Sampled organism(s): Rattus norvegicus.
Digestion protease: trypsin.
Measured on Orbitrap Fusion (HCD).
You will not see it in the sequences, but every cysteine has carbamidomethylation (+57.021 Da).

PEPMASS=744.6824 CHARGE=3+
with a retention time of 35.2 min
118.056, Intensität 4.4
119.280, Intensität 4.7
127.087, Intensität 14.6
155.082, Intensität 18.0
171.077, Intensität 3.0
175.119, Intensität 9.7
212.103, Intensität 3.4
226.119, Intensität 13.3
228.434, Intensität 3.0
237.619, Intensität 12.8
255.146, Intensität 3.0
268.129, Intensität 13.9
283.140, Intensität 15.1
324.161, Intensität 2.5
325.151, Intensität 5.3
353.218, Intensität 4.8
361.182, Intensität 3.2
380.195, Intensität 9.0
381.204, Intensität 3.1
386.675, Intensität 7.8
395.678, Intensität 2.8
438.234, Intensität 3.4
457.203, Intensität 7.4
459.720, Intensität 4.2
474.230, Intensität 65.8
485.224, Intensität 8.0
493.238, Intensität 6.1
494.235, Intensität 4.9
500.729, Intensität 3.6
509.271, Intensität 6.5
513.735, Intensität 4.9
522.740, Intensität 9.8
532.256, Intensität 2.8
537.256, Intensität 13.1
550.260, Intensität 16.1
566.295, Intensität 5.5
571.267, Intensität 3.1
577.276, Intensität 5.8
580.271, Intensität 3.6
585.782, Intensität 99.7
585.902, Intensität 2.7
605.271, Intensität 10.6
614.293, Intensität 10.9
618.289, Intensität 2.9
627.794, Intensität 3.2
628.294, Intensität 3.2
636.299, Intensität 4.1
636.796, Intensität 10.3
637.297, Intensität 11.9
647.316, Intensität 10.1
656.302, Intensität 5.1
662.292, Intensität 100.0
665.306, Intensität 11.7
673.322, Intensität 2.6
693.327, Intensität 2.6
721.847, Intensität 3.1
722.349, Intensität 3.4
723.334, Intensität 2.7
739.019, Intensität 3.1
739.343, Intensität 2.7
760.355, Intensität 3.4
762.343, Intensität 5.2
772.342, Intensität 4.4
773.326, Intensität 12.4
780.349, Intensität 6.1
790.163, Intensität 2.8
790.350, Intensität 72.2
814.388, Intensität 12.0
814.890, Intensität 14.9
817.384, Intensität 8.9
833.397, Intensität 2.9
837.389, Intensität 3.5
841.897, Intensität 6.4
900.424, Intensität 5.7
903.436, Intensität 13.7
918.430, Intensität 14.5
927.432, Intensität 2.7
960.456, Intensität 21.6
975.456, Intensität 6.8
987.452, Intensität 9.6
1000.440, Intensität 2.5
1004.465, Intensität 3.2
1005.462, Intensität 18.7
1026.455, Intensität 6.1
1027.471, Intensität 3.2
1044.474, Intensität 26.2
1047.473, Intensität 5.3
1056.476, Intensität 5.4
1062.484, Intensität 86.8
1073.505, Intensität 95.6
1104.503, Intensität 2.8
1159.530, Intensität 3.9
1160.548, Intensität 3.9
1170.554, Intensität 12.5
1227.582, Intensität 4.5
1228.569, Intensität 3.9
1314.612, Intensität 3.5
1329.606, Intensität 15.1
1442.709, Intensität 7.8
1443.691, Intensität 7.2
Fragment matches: [(662.292, "y6+"), (585.782, "y11++"), (1073.505, "y10+"), (1062.484, "b13+"), (790.350, "y7+"), (474.230, "y4+"), (1044.474, "b13-H2O+"), (960.456, "y9+"), (1005.462, "b12+"), (155.082, "b2+"), (550.260, "b7+"), (1329.606, "b16+"), (283.140, "b4+"), (127.087, "a2+"), (918.430, "b11+"), (268.129, "int(GPP(ox))"), (903.436, "y8+"), (226.119, "b3+"), (537.256, "y10++"), (237.619, "y4++"), (1170.554, "y11+"), (773.326, "y7-NH3+"), (614.293, "y12++"), (605.271, "y5+"), (647.316, "b8+"), (175.119, "y1+"), (987.452, "b12-H2O+"), (380.195, "b5+"), (817.384, "b10+"), (386.675, "y7-H2O++"), (457.203, "y4-NH3+"), (975.456, "y20++"), (509.271, "int(PP(ox)GLQ)"), (841.897, "y17++"), (493.238, "b6+"), (900.424, "b11-H2O+"), (566.295, "int(PP(ox)GLQG)"), (1056.476, "y10-NH3+"), (325.151, "int(GPP(ox)G)"), (1227.582, "y12+"), (772.342, "y7-H2O+"), (1159.530, "b14+"), (1314.612, "y13+"), (760.355, "b9+"), (361.182, "y3+"), (171.077, "int(P(ox)G)"), (255.146, "a4+"), (532.256, "b7-H2O+"), (395.678, "y7++"), (693.327, "y22+++")]
Proposed peptide: GPAGPP(ox)GPP(ox)GTSGPP(ox)GLQGMP(ox)GER (confidence 50%); else PGAGPP(ox)GPP(ox)GTSGPP(ox)GLQGMP(ox)GER (confidence 40%)
The peaks leave doubt about the order of one residue pair.